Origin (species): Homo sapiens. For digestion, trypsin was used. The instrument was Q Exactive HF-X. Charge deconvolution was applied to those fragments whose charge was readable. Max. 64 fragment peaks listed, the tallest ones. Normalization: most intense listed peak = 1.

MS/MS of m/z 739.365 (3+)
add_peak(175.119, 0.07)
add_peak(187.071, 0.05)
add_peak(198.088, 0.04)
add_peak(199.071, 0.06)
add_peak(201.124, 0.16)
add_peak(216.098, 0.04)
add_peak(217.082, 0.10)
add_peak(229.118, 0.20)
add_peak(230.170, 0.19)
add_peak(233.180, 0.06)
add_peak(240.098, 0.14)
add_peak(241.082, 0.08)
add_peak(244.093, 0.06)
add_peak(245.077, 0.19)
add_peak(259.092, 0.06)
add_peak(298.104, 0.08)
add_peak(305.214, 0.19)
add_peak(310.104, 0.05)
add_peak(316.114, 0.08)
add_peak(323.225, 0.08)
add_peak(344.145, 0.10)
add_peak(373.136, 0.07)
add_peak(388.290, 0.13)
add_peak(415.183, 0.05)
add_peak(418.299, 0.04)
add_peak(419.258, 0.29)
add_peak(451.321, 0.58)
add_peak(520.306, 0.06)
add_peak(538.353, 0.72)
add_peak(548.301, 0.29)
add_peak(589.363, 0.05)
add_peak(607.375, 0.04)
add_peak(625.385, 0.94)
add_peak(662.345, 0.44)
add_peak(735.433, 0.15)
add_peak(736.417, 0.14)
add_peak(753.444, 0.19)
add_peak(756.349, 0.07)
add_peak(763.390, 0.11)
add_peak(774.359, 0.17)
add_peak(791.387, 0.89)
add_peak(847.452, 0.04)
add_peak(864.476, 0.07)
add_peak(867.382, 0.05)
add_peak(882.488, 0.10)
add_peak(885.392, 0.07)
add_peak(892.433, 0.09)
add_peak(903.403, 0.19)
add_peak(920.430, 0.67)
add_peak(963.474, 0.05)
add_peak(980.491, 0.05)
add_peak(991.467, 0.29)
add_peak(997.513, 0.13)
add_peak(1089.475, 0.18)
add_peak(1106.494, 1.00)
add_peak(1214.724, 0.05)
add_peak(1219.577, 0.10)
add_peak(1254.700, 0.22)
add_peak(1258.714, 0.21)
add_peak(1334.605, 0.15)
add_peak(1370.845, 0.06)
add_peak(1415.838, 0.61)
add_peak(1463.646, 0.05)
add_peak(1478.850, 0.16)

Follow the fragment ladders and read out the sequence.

In neutral form, the 3+ precursor at m/z 739.365 has a mass of 2215.073 Da.

y ladder, read from the C-terminal end, beginning with water plus a proton (19.018):
y1 451.321: +432.303 = K(+304.21)
y2 538.353: +87.032 = S
y3 625.385: +87.032 = S
y4 753.444: +128.059 = Q
y5 882.488: +129.044 = E
y6 997.513: +115.025 = D
What remains between the final y ion and the whole peptide (MH+)? 1218.57 = a gap, not read here

b series (read from the N-terminus; start 1.007, a proton):
b1 419.258: +418.251 = N with the terminal +304.21
b2 548.301: +129.043 = E
b3 662.345: +114.044 = N
b4 791.387: +129.042 = E
b5 920.430: +129.043 = E
b6 991.467: +71.037 = A
b7 1106.494: +115.027 = D
b8 1219.577: +113.083 = L/I
b9 1334.605: +115.028 = D
b10 1463.646: +129.041 = E

matched_peptide = (+304.21)-NENEEADLDEQSSK(+304.21); calculated_mass = 2215.074 Da. The ladders do not distinguish L from I.

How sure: 99%
What each peak is:
187.071: int. AD
198.088: int. QS-H2O
201.124: int. DL-CO
216.098: int. QS
217.082: int. DE-CO
229.118: int. DL
241.082: int. EE-H2O
244.093: int. EN
245.077: int. DE
259.092: int. EE
298.104: int. EAD-H2O
305.214: intact tag
316.114: int. EAD
344.145: int. DLD
373.136: int. ENE
415.183: int. ADLD
419.258: b1
451.321: y1
520.306: a2
538.353: y2
548.301: b2
607.375: y3-H2O
625.385: y3
662.345: b3
735.433: y4-H2O
736.417: y4-NH3
753.444: y4
763.390: a4
774.359: b4-NH3
791.387: b4
864.476: y5-H2O
882.488: y5
892.433: a5
903.403: b5-NH3
920.430: b5
963.474: a6
980.491: y6-NH3
991.467: b6
997.513: y6
1089.475: b7-NH3
1106.494: b7
1219.577: b8
1334.605: b9
1463.646: b10